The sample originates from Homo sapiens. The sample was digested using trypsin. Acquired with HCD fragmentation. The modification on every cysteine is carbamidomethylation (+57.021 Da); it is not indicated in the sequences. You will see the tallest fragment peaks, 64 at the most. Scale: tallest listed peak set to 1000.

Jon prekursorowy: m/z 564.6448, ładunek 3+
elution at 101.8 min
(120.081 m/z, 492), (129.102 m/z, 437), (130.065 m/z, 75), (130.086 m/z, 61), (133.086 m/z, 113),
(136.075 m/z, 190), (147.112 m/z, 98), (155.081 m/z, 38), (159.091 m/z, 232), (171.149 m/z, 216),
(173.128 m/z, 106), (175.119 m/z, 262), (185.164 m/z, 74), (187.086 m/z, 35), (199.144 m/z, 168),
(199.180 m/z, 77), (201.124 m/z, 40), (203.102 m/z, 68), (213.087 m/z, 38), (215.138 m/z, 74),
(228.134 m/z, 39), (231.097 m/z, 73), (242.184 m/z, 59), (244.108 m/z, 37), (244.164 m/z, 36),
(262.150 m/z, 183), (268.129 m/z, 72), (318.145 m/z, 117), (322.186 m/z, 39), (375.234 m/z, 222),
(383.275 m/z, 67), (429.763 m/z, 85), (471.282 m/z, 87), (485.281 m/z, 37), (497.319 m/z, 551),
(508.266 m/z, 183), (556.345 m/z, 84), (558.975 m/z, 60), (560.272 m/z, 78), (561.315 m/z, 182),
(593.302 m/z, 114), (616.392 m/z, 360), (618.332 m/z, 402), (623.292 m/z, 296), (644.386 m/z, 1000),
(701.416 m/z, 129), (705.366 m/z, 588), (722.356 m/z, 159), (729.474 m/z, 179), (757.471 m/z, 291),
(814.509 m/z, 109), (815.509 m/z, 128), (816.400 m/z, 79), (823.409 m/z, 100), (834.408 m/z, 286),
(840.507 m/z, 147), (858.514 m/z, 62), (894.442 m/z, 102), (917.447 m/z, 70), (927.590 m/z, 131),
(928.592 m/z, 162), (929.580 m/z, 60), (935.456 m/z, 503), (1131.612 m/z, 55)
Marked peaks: immonium F (120.08), immonium W (159.09), internal-IS-CO (173.13), y1 (175.12), internal-IS (201.12), internal-TE-CO (203.10), internal-TE-H2O (213.09), internal-LT (215.14), internal-LN (228.13), internal-TE (231.10), internal-GW (244.11), y2 (262.15), y3 (375.23), b3 (383.28), b7^2 (429.76), b8-H2O^2 (485.28), b4 (497.32), y4 (561.32), a5 (616.39), y5 (618.33), b5 (644.39), y6 (705.37), a6 (729.47), b6 (757.47), y7-H2O (816.40), y7 (834.41), b7-H2O (840.51), b7 (858.51), y8-H2O (917.45), y8 (935.46), b10 (1131.61)
Candidate sequences: {"RILNFLTESGWISR": "very strong, 99%"}
Mods: none; Elemental formula: C77H122N22O21; Calculated monoisotopic mass: 1690.9155 Da; Explained intensity: 64%; Cleavages seen: 11 of 13; Stretches of unproven order: R1-L3